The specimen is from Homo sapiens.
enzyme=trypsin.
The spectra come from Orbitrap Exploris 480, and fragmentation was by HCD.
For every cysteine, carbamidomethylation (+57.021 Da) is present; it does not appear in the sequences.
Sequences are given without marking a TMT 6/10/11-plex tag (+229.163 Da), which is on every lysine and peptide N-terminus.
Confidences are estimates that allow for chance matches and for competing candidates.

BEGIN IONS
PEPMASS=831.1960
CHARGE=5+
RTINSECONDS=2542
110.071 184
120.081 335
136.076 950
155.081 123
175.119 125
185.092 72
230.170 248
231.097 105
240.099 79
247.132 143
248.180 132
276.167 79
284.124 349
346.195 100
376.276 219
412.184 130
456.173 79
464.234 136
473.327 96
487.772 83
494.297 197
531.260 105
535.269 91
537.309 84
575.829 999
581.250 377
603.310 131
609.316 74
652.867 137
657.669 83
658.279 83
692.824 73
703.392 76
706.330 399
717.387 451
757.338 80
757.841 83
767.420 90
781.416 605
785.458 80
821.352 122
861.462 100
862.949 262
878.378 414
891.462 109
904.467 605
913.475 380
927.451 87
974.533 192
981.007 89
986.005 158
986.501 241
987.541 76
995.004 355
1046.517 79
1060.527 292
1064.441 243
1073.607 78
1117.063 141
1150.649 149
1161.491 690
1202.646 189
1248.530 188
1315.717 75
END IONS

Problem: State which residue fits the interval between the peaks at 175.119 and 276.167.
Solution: The observed gap, 101.048, agrees with the residue mass of threonine (T), 101.048.

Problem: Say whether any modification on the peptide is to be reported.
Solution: No modification to report.

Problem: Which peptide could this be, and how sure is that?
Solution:
1. ADDKVYPGEQYTYMLLATEEQSPGEGDGNCVTR	firm, 99%

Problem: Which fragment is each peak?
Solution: b6^2+ = 575.829; immonium Y = 136.076; y11 = 1161.491; b10^2+ = 781.416; b12-H2O^2+ = 904.467; b9^2+ = 717.387; y8 = 878.378; y6 = 706.330; b12^2+ = 913.475; y11^2+ = 581.250; b13^2+ = 995.004; PGE internal = 284.124; b14^2+ = 1060.527; b11^2+ = 862.949; whole tag = 230.170; y10 = 1064.441; b13-H2O^2+ M+1 = 986.501; b5^2+ = 494.297; y12 = 1248.530; b13-H2O^2+ = 986.005; b6 = 1150.649; b15^2+ = 1117.063; b8^2+ = 652.867; PGEQ internal = 412.184; y1 = 175.119; PG internal = 155.081; y7 = 821.352; b3 = 531.260; TE internal = 231.097; y4 = 535.269; y2 = 276.167; PGEGD internal = 456.173; SP internal = 185.092

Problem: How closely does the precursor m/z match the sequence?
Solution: The mass error is -1.7 ppm, as the calculated m/z is 831.1974.